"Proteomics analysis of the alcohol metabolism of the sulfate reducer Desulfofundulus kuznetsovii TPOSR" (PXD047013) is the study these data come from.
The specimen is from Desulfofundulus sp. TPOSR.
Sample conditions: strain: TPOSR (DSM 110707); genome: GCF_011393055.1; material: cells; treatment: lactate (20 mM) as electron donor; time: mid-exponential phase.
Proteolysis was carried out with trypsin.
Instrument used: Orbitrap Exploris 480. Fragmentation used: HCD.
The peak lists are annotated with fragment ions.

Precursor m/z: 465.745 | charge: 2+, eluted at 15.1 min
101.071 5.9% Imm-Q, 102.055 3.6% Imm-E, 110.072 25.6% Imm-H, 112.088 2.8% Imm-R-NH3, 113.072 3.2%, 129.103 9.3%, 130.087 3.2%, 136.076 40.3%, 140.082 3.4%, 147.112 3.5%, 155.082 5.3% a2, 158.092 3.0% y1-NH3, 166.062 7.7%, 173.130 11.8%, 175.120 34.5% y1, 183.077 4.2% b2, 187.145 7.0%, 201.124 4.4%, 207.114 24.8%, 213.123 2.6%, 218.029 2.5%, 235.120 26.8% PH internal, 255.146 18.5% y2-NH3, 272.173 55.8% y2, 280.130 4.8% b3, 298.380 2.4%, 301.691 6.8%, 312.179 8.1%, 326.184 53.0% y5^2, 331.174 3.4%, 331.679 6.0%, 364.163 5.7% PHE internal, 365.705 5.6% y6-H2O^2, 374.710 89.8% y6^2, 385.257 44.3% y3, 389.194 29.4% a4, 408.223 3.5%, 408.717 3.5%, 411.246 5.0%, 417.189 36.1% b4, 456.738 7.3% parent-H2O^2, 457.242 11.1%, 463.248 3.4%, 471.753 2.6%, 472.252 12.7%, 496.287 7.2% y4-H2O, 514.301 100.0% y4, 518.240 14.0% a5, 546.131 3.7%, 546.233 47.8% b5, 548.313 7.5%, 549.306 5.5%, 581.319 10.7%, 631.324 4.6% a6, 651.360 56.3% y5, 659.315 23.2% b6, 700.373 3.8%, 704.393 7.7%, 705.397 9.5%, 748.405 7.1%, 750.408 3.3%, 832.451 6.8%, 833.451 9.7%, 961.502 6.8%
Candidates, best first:
1) [-17.0265]-QAPHEIPR 0.99
Formula: C41H63N13O12
Calculated monoisotopic mass: 929.4719 Da
Explained intensity: 72%
Source protein: NADPH-dependent glutamate synthase beta chain (SAMN02745219_00786, A0A1M6CWT1)
Observed mass: 929.475 Da
Order not fixed by the main ion series: Q1-A2